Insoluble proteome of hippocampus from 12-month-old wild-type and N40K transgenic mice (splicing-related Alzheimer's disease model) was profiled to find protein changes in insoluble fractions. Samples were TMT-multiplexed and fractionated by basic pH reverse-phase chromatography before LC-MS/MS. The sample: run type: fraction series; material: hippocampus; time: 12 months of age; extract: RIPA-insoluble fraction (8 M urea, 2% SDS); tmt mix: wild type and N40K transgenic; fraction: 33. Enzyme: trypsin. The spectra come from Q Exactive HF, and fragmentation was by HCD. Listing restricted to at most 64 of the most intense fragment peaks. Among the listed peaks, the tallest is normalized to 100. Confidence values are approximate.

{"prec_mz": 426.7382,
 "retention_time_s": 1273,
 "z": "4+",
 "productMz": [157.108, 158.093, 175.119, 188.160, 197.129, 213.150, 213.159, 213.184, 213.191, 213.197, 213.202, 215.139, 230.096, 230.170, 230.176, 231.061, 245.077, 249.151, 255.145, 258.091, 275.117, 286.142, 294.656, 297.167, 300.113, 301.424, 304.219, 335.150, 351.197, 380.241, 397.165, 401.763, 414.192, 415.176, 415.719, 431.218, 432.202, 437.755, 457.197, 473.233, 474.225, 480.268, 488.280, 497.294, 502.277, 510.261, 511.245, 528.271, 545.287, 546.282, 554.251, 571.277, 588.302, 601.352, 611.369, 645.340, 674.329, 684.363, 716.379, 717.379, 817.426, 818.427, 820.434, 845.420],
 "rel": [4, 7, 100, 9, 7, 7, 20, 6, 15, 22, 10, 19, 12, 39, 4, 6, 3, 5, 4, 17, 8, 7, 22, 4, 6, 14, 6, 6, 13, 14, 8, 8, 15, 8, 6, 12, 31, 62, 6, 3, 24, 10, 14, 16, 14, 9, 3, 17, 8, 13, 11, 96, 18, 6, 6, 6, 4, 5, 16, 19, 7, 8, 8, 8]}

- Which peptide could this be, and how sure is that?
  [+229.1629]-GK[+229.1629]DDEIPC[+57.0215]RR [firm]

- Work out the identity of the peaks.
  157.108 [y1-18], 158.093 [y1-17], 175.119 [y1], 230.096 [internal PC[+57.0215]-28], 230.170 [intact tag], 231.061 [internal DD], 245.077 [internal DE], 258.091 [internal PC[+57.0215]], 286.142 [y4-17(2+)], 294.656 [y4(2+)], 351.197 [y5(2+)], 380.241 [b3(2+)], 414.192 [internal PC[+57.0215]R], 415.719 [y6(2+)], 437.755 [b4(2+)], 473.233 [y7(2+)], 474.225 [y3-17], 502.277 [b5(2+)], 571.277 [y4-17], 588.302 [y4], 684.363 [y5-17]

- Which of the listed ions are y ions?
  y1, y4, y5, y6 and y7.

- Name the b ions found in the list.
  b3, b4 and b5.